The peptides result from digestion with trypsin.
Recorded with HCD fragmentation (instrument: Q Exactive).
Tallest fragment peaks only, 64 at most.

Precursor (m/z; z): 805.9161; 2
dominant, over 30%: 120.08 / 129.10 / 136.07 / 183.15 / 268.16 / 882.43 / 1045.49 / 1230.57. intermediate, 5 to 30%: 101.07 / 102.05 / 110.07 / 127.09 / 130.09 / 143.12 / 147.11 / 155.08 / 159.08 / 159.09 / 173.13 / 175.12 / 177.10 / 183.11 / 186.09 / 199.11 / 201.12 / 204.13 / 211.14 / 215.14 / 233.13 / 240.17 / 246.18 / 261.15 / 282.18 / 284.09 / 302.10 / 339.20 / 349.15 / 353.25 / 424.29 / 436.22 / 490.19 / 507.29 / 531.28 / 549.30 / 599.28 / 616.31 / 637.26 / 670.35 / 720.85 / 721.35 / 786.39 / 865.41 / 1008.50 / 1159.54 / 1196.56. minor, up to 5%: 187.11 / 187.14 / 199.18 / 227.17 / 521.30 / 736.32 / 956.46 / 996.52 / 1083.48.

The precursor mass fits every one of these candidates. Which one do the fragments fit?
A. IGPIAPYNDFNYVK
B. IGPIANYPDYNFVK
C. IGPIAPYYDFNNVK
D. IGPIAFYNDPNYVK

B
Tally of matched b and y ions: 7 for A, 10 for B, 6 for C and 6 for D.

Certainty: 99%
Explained peaks: Imm-F = 120.08; int. GP-CO = 127.09; y1-H2O = 129.10; y1-NH3 = 130.09; Imm-Y = 136.07; a2 = 143.12; y1 = 147.11; int. GP = 155.08; int. PI-CO = 183.15; int. AN = 186.09; int. PI = 211.14; a3 = 240.17; y2 = 246.18; b3 = 268.16; int. PIA = 282.18; int. GPIA = 339.20; int. ANY = 349.15; int. NYPD = 490.19; y4 = 507.29; b6-NH3 = 549.30; int. PDYNF = 637.26; y5 = 670.35; y12++ = 720.85; y12++ isotope = 721.35; y7-NH3 = 865.41; y7 = 882.43; y8 = 1045.49; y9 = 1159.54; y10 = 1230.57